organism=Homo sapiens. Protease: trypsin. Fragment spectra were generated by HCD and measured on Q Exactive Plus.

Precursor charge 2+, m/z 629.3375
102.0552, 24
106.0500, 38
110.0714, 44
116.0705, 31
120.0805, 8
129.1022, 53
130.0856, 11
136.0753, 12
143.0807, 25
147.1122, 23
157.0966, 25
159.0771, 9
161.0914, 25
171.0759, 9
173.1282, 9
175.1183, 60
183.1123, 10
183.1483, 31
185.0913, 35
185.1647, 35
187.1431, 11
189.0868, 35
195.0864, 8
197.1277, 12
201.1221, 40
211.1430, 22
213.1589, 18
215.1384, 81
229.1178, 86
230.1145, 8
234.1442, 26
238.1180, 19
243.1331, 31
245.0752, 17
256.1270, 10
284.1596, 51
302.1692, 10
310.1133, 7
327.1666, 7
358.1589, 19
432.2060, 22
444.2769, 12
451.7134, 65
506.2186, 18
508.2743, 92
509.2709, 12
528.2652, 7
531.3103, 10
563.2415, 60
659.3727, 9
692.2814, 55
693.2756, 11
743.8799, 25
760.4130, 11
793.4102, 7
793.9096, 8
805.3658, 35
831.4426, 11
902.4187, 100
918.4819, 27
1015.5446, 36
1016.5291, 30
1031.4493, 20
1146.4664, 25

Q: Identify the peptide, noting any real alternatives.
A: EIPSATQSPISK (very high)

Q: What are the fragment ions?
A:
102.0552: a(1)+
129.1022: y(1)-H2O+
130.0856: y(1)-NH3+
147.1122: y(1)+
215.1384: a(2)+
234.1442: y(2)+
238.1180: int. PSA-H2O
243.1331: b(2)+
256.1270: int. PSA
444.2769: y(4)+
508.2743: y(10)++
531.3103: y(5)+
659.3727: y(6)+
760.4130: y(7)+
831.4426: y(8)+
918.4819: y(9)+
1015.5446: y(10)+

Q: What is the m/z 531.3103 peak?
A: Peak m/z 531.3103 -> y(5)+: the last 5 residues (SPISK), charge 1+.

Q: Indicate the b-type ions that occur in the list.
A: b2.

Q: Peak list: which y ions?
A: y1, y2, y4, y5, y6, y7, y8, y9 and y10.